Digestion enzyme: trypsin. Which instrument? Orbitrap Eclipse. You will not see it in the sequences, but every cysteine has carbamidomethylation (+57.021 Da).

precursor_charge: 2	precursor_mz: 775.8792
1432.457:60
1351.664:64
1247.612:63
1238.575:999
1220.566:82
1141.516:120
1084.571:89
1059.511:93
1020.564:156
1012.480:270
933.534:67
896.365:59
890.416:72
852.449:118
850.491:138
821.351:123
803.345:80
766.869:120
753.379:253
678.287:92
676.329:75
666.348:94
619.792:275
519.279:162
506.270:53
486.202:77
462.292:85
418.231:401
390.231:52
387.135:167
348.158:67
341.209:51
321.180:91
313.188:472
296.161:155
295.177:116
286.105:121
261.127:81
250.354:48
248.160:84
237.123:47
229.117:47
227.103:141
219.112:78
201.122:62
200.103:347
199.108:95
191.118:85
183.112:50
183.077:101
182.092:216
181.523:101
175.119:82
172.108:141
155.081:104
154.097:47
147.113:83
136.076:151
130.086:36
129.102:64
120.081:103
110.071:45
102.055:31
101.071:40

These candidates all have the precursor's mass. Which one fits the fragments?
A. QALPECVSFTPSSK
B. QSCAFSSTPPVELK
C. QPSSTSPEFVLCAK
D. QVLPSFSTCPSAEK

A, sequence QALPECVSFTPSSK. Count of matched b and y ions: 15 for A, 1 for B, 1 for C and 1 for D.

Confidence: secure, 99%
Fragment annotation: {"y1+": 147.113, "y3+": 321.180, "y4+": 418.231, "y5+": 519.279, "y6+": 666.348, "y7+": 753.379, "y8+": 852.449, "y9+": 1012.480, "y10+": 1141.516, "y11+": 1238.575, "y11++": 619.792, "y12+": 1351.664, "y12++": 676.329, "b2+": 200.103, "b3+": 313.188, "y1-H2O+": 129.102, "y1-NH3+": 130.086, "y11-H2O+": 1220.566, "b2-H2O+": 182.092, "b2-NH3+": 183.077, "b3-H2O+": 295.177, "b3-NH3+": 296.161, "a1+": 101.071, "a2+": 172.108, "parent-H2O++": 766.869, "internal-TP": 199.108, "internal-PE": 227.103, "internal-PEC": 387.135, "internal-PECV": 486.202, "Imm-E": 102.055, "Imm-F": 120.081}